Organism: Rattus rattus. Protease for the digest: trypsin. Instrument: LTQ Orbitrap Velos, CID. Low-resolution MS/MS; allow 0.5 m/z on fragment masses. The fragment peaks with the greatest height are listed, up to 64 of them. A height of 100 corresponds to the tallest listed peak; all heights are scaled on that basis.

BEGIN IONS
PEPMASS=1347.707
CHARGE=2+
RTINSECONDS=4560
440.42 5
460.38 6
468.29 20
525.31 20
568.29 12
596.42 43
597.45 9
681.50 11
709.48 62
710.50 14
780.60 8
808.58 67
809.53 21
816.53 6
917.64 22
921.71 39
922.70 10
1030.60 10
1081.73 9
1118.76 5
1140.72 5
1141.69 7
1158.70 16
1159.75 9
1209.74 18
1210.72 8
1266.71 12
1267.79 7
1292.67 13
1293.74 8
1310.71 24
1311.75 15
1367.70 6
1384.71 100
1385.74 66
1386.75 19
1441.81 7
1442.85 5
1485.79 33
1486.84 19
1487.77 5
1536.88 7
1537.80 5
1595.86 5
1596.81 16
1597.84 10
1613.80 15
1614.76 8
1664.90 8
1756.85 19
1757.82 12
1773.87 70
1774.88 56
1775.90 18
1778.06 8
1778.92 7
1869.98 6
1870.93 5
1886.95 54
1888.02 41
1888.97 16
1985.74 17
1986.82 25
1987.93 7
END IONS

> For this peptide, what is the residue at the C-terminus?
It is arginine (R).

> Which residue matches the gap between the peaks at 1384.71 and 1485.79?
They sit 101.08 apart, and that matches threonine (T) (residue mass 101.05).

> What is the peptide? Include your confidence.
(+304.21)-YGALVIC(+57.02)QTPEQITNLEEVGR, probability 99%

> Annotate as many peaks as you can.
440.42 a1, 460.38 y4, 468.29 b1, 525.31 b2, 568.29 a3, 596.42 b3, 597.45 b3 13C, 681.50 a4, 709.48 b4, 710.50 b4 13C, 780.60 a5, 808.58 b5, 809.53 b5 13C, 816.53 y7, 917.64 y8, 921.71 b6, 922.70 b6 13C, 1030.60 y9, 1081.73 b7, 1140.72 y10-H2O, 1141.69 y10-NH3, 1158.70 y10, 1159.75 y10 13C, 1209.74 b8, 1210.72 b8 13C, 1292.67 b9-H2O, 1310.71 b9, 1311.75 b9 13C, 1367.70 y12-NH3, 1384.71 y12, 1385.74 y12 13C, 1485.79 y13, 1486.84 y13 13C, 1536.88 b11, 1537.80 b11 13C, 1595.86 y14-H2O, 1596.81 y14-NH3, 1597.84 y14-NH3 13C, 1613.80 y14, 1614.76 y14 13C, 1664.90 b12, 1756.85 y15-NH3, 1757.82 y15-NH3 13C, 1773.87 y15, 1774.88 y15 13C, 1778.06 b13, 1778.92 b13 13C, 1869.98 y16-NH3, 1870.93 y16-NH3 13C, 1886.95 y16, 1888.02 y16 13C

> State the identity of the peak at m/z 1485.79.
mz=1485.79; ion=y13; description=the last 13 residues (TPEQITNLEEVGR), charge 1+

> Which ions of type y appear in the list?
y4, y7, y8, y9, y10, y12, y13, y14, y15 and y16.